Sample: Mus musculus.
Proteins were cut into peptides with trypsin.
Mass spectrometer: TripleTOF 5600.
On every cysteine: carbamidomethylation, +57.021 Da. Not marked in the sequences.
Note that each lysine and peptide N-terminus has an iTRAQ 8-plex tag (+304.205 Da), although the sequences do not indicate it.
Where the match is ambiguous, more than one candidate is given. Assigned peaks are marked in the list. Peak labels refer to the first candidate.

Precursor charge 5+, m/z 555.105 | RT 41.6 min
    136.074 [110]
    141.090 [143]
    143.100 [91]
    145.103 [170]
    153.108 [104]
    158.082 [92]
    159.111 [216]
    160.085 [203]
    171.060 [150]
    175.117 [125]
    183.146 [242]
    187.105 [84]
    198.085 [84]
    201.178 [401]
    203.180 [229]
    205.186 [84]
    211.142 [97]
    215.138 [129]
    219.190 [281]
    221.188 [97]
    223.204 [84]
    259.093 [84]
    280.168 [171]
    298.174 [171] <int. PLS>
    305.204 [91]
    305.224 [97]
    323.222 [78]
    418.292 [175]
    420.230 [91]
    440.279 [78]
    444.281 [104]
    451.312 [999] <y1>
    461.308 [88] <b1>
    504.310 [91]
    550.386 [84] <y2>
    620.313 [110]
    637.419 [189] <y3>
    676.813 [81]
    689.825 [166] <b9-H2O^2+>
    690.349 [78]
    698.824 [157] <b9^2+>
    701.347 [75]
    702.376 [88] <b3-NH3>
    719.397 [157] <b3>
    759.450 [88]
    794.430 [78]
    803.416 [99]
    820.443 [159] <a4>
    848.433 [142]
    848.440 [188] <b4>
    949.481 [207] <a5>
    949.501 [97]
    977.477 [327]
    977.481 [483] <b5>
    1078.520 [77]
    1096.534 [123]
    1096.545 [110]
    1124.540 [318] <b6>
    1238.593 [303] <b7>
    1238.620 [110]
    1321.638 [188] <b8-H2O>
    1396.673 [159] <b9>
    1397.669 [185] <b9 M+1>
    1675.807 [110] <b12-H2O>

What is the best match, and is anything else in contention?
REEEEFNTGPLSVLTQSVK
Confidence: secure
Other contenders: none close

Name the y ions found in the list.
y1, y2 and y3.

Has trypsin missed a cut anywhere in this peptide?
Uncut after R1; total 1.